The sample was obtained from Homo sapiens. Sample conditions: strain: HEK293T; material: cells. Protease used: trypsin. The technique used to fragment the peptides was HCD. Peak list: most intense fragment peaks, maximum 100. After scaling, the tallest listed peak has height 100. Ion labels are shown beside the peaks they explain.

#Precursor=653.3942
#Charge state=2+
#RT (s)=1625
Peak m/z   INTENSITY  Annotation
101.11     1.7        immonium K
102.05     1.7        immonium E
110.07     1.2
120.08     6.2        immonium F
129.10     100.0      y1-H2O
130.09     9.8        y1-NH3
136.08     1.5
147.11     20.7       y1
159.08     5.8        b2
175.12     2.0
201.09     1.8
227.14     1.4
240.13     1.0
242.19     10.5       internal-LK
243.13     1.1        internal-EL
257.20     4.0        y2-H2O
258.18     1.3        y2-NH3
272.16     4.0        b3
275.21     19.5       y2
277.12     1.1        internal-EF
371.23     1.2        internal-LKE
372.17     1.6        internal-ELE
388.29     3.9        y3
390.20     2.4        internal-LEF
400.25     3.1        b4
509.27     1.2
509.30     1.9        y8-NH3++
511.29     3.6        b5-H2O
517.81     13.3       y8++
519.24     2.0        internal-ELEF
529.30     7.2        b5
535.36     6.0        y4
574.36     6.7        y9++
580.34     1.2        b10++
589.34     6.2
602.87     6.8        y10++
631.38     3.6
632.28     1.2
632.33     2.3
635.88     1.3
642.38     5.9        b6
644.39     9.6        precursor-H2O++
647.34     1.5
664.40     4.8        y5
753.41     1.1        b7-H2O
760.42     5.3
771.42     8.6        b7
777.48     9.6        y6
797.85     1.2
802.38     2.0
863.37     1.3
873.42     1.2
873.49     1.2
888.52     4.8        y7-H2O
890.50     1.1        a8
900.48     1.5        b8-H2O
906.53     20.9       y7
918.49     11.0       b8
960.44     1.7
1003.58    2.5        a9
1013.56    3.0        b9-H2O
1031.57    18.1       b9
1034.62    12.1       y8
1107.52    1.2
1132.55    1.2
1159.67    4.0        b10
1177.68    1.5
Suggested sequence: TGLKELEFLKK
Est. probability: 99%
Mods: none | Chemical formula: C61H104N14O17 | Precursor mass error: +2.6 ppm | Taxon: Homo sapiens | Neutral mass: 1304.774 Da | Order not shown by the fragments: none